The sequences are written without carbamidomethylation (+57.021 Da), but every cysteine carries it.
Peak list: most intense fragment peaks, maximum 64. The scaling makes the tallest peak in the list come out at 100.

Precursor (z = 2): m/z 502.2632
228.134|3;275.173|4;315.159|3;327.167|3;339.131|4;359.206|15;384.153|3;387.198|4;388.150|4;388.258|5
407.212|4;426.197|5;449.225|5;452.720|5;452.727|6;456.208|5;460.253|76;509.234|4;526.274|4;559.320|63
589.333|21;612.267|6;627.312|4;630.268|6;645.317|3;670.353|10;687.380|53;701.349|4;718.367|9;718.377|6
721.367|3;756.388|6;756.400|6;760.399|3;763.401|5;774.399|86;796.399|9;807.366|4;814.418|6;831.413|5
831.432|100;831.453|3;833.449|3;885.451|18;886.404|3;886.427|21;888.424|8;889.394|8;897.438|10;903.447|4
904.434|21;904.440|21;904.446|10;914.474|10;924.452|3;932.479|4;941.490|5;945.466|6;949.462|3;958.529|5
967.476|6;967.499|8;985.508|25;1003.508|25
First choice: ATGSQVTSPR
ID confidence: 99%
Modified residues: none | Formula: C40H70N14O16 | Intensity explained: 55% | Backbone bonds with an ion: 7 of 9 | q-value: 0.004 | Residues the ladder does not order: S8-R10
What each peak is: 359.206 y(3), 460.253 y(4), 559.320 y(5), 687.380 y(6), 774.399 y(7), 831.432 y(8), 932.479 y(9), 645.317 b(7), 670.353 y(6)-NH3, 756.400 y(7)-H2O, 814.418 y(8)-NH3, 407.212 y(8)-H2O++, 914.474 y(9)-H2O, 627.312 b(7)-H2O, 228.134 int(QV)

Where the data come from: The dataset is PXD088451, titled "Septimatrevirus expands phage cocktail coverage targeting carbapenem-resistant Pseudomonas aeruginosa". The enzyme used for digestion was trypsin. Spectrometer: timsTOF HT.